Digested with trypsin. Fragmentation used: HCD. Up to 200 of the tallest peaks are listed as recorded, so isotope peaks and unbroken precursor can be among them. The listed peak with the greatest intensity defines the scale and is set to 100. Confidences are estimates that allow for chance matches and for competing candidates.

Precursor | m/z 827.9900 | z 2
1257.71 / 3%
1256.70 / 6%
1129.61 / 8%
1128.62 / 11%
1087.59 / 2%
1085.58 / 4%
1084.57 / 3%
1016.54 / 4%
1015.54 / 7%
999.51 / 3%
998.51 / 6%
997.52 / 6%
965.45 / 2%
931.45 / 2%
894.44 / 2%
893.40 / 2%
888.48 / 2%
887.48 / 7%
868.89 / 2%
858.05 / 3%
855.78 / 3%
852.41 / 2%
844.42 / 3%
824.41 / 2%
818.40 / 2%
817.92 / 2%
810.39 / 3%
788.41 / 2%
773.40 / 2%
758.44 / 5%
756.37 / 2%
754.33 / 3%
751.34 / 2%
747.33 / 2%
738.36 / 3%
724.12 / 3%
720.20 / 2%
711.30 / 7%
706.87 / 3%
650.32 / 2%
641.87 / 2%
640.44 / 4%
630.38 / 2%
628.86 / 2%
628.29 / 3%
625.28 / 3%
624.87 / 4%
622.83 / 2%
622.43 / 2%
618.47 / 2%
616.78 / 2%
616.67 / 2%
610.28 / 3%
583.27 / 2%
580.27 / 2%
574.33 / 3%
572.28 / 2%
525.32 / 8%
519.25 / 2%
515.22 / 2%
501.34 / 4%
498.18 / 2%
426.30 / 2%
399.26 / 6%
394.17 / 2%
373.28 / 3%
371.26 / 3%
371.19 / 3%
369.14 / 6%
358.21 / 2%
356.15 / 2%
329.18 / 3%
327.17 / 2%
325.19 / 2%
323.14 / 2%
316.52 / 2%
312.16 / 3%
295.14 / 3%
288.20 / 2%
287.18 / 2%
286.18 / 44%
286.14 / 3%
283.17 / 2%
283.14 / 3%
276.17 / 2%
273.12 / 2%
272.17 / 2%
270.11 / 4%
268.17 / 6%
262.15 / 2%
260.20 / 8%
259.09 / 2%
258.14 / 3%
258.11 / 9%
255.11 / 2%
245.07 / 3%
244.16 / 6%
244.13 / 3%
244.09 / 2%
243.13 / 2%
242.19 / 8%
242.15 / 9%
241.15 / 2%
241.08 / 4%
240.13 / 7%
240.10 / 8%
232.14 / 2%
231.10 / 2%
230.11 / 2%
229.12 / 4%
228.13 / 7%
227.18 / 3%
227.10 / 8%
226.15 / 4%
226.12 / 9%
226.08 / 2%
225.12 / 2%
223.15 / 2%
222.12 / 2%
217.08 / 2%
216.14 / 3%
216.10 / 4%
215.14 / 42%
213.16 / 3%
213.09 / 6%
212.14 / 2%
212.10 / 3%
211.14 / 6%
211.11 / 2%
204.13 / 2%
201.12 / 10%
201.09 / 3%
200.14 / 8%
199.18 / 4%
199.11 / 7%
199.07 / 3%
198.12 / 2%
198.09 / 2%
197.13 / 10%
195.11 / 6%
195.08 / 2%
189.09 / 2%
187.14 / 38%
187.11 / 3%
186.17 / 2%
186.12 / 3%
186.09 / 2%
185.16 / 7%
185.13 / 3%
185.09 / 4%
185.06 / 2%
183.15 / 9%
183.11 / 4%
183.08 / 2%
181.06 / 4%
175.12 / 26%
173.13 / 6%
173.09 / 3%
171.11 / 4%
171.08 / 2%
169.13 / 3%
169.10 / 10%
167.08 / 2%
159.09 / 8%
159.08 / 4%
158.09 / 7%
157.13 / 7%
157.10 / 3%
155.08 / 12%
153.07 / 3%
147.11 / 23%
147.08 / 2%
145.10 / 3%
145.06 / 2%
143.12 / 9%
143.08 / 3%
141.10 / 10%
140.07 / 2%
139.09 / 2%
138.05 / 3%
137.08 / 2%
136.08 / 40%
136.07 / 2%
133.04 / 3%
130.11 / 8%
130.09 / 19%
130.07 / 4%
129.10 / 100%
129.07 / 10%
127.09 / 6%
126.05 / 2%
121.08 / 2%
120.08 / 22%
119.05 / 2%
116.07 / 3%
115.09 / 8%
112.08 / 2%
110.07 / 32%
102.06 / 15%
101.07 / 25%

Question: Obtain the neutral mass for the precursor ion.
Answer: First m/z − 1.00728, then × 2: 1653.965 Da.

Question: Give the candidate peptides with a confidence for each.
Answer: TLALKLQEQEQLLK
Posterior probability: 99%

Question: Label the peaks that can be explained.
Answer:
imm Q 101.07
imm E 102.06
y1-H2O 129.10
y1-NH3 130.09
y1-H2O isotope 130.11
y1 147.11
a2 187.14
b2-H2O 197.13
b2 215.14
b2 isotope 216.14
y2-H2O 242.19
y2 260.20
b3-H2O 268.17
b3 286.18
b3 isotope 287.18
internal LQE 371.19
a4 371.26
y3 373.28
b4 399.26
internal LALK 426.30
y4 501.34
b6-H2O 622.43
y10++ 628.86
y5 630.38
b6 640.44
y6 758.44
y7 887.48
y7 isotope 888.48
y8-H2O 997.52
y8-NH3 998.51
y8-NH3 isotope 999.51
y8 1015.54
y8 isotope 1016.54
y9 1128.62
y9 isotope 1129.61
y10 1256.70
y10 isotope 1257.71

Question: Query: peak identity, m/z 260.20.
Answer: The signal at m/z 260.20 is annotated y2: the last 2 residues (LK), charge 1+.

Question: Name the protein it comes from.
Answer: Guanylate-binding protein 1 (GBP1, P32455), residues 549 to 562.

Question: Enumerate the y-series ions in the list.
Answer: y1, y2, y3, y4, y5, y6, y7, y8, y9 and y10.

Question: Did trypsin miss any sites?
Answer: Count: 1. Location: after K5.